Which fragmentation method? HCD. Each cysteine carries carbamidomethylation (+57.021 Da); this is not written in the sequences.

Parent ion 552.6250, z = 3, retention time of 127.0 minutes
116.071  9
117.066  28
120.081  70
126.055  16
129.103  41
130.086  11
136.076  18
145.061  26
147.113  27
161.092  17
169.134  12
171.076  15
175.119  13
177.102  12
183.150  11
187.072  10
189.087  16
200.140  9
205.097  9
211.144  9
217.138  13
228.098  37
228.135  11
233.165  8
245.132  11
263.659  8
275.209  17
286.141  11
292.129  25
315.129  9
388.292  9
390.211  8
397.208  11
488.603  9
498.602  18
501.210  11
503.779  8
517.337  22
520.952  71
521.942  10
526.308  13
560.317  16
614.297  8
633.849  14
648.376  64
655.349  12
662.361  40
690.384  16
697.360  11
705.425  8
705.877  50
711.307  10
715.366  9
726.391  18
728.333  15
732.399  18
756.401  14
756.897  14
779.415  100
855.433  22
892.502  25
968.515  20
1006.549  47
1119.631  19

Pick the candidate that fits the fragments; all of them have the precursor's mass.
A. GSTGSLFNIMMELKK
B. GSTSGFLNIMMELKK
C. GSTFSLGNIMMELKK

B = GSTSGFLNIMMELKK. b and y ions matched to peaks: 14 for A, 17 for B and 13 for C.

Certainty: 0.99
Assignments: [(147.113, "y1"), (275.209, "y2"), (388.292, "y3"), (517.337, "y4"), (648.376, "y5"), (779.415, "y6"), (390.211, "y6++"), (892.502, "y7"), (1006.549, "y8"), (503.779, "y8++"), (1119.631, "y9"), (560.317, "y9++"), (633.849, "y10++"), (662.361, "y11++"), (705.877, "y12++"), (756.401, "y13++"), (145.061, "b2"), (129.103, "y1-H2O"), (130.086, "y1-NH3"), (697.360, "y12-NH3++"), (228.098, "b3-H2O"), (315.129, "b4-H2O"), (117.066, "a2"), (161.092, "internal ST-CO"), (171.076, "internal ST-H2O"), (177.102, "internal GF-CO"), (189.087, "internal ST"), (200.140, "internal LN-CO"), (205.097, "internal GF"), (217.138, "internal IM-CO"), (228.135, "internal LN"), (245.132, "internal IM"), (292.129, "internal SGF"), (120.081, "immonium F"), (756.897, "y13++ isotope")]